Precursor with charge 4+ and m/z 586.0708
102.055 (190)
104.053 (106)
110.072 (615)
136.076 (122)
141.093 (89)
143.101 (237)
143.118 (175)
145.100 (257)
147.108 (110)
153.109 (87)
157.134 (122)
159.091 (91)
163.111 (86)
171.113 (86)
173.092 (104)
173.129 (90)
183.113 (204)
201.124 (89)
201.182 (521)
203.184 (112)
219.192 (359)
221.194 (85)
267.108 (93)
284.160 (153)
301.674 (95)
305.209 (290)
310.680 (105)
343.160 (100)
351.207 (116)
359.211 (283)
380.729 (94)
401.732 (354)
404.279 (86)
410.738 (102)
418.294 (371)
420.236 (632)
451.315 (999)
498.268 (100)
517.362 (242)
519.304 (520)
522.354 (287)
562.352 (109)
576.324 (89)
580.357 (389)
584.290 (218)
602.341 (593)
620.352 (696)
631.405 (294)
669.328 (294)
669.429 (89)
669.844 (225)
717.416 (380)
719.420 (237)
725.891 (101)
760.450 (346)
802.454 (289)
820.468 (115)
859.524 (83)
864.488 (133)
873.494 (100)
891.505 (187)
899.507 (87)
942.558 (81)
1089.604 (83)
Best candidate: (+304.21)-DVTVTAIGIGDMFHEK(+304.21) - firm
Modified residues: an iTRAQ 8-plex tag on the N-terminus and an iTRAQ 8-plex tag on K16
Theoretical neutral mass: 2340.2609 Da
Mass error: -2.9 ppm
Matched intensity: 58%
Bonds covered: 12 of 15
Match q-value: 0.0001
Taxon: Homo sapiens
Neutral mass: 2340.254 Da
Order taken from the database: I7-I9, G10-D11
Annotation:
- y1+, 451.315
- y2+, 580.357
- y3+, 717.416
- y3++, 359.211
- y4+, 864.488
- y5++, 498.268
- y7++, 584.290
- y10++, 725.891
- b1+, 420.236
- b2+, 519.304
- b3+, 620.352
- b4+, 719.420
- b5+, 820.468
- b6+, 891.505
- y2-H2O+, 562.352
- b3-H2O+, 602.341
- b5-H2O+, 802.454
- b6-H2O+, 873.494
- int. IG-CO, 143.118
- int. IG, 171.113
- int. TA, 173.092
- int. VT-CO, 173.129
- int. VT-H2O, 183.113
- int. VT, 201.124
- int. HE, 267.108
- int. GIGD, 343.160
- imm E, 102.055
- imm M, 104.053
- imm H, 110.072
- intact tag, 305.209

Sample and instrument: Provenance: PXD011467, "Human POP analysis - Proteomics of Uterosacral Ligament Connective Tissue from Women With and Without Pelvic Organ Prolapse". This sample is of Homo sapiens origin. Sample details: material: uterosacral ligament connective tissue. Proteins were cut into peptides with trypsin. Spectrometer: Q Exactive.